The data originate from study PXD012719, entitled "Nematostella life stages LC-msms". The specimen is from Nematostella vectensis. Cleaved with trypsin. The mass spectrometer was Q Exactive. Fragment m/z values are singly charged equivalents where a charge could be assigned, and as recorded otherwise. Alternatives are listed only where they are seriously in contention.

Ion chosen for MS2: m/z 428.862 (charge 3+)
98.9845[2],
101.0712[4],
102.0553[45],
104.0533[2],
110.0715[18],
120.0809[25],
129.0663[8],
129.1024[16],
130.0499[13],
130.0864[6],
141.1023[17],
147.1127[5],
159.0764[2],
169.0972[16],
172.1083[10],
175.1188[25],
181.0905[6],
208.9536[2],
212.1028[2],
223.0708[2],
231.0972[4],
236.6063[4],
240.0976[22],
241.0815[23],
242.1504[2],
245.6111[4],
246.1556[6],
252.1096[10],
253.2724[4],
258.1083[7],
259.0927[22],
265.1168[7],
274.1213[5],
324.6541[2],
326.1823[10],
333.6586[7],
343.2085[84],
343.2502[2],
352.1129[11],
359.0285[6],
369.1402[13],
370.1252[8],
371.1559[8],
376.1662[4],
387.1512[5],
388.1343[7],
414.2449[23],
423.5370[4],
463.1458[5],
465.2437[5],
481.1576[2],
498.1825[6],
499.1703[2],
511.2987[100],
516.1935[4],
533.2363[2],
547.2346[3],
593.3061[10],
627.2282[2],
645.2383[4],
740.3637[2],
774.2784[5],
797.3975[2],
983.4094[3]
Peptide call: EQEEEEPAPAR [confident, 99%]
Molecular formula: C52H81N15O23
Theoretical neutral mass: 1283.5630 Da
Share of listed intensity explained: 68%
Cleavages seen: 9 of 10
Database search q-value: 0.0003
Taxon: Nematostella vectensis
Neutral mass: 1283.564 Da
Annotation: 101.07 -> imm Q, 102.06 -> a1, 141.10 -> PA-CO internal, 169.10 -> PA internal, 172.11 -> y3²⁺, 175.12 -> y1, 231.10 -> EE-CO internal, 240.10 -> b2-H2O, 241.08 -> b2-NH3, 246.16 -> y2, 258.11 -> b2, 259.09 -> EE internal, 326.18 -> y3-NH3, 343.21 -> y3, 369.14 -> b3-H2O, 370.13 -> b3-NH3, 387.15 -> b3, 388.13 -> EEE internal, 414.24 -> y4, 498.18 -> b4-H2O, 499.17 -> b4-NH3, 511.30 -> y5, 516.19 -> b4, 627.23 -> b5-H2O, 645.24 -> b5, 774.28 -> b6